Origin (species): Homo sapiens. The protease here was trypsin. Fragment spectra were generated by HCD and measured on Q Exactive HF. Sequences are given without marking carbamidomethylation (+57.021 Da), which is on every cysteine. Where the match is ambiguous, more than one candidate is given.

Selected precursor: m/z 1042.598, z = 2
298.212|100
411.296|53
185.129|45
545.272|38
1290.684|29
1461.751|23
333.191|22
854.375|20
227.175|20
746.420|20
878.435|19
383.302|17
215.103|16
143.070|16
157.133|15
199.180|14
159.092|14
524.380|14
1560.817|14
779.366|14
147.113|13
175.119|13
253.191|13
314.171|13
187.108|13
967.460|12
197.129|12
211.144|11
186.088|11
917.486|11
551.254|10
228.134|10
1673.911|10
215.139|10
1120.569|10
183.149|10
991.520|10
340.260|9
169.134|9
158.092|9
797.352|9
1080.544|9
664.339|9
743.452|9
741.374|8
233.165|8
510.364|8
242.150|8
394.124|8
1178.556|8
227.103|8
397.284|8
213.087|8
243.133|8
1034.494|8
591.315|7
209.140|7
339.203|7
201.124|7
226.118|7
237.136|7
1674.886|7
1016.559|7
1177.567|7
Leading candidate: ALLIIVGNPLLLGHDPDWK (confidence 99%)
Molecular formula: C99H158N24O25
Cleavages seen: 13 of 18
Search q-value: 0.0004
Precursor neutral mass: 2083.181 Da
Peak labels:
147.113,y1
333.191,y2
545.272,y4
797.352,y6
854.375,y7
967.460,y8
1080.544,y9
1290.684,y11
1461.751,y13
1560.817,y14
1673.911,y15
185.129,b2
298.212,b3
411.296,b4
524.380,b5
157.133,a2
383.302,a4
183.149,internal PL-CO
199.180,internal LL-CO
211.144,internal PL
213.087,internal DP
227.175,internal LL
340.260,internal LLI
397.284,internal LLLG
159.092,Imm-W